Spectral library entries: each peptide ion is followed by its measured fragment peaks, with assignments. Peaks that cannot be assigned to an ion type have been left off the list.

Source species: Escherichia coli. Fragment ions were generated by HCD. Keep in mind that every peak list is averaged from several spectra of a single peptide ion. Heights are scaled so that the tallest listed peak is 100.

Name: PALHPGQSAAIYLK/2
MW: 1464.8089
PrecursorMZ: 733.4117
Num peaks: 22
110.070 40 H immonium
129.101 16 y1-H2O
130.085 9 y1-NH3
136.074 27 Y immonium
147.111 20 y1
169.095 19 b2
260.194 18 y2
282.178 16 b3
283.137 7 int PGQ
401.221 10 b4-H2O
423.256 20 y3
430.222 13 b9++
465.739 21 b10++
512.242 13 int PGQSAA
522.282 13 b11++
592.823 12 y11++
788.394 14 b8
930.465 28 b10
931.481 16 b10 M+1
1043.549 35 b11
1047.569 100 y10
1206.618 23 b12
Conf.: very high

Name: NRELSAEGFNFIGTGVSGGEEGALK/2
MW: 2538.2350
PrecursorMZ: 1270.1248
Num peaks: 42
254.125 6 b2-NH3
260.197 25 y2
271.151 8 b2
331.234 11 y3
388.256 53 y4
400.194 9 b3
513.279 15 b4
517.299 33 y5
600.312 11 b5
646.340 6 y6
671.347 16 b6
703.362 12 y7
760.384 28 y8
800.390 50 b7
847.417 49 y9
857.409 11 b8
946.479 7 y10
1003.505 30 y11
1104.553 15 y12
1105.540 9 y12 M+1
1118.524 25 b10
1143.561 7 y13-H2O
1161.576 79 y13
1237.599 14 a11
1261.125 39 prec-H2O++
1261.615 100 prec-NH3++
1265.593 30 b11
1274.658 20 y14
1350.683 32 a12
1361.648 9 b12-NH3
1378.677 84 b12
1421.724 13 y15
1435.699 18 b13
1535.764 12 y16
1536.754 27 b14
1593.759 9 b15
1664.838 15 y17-H2O
1692.837 34 b16
1739.861 20 y18
1779.866 14 b17
2022.955 16 b20
2151.994 17 b21
Conf.: very high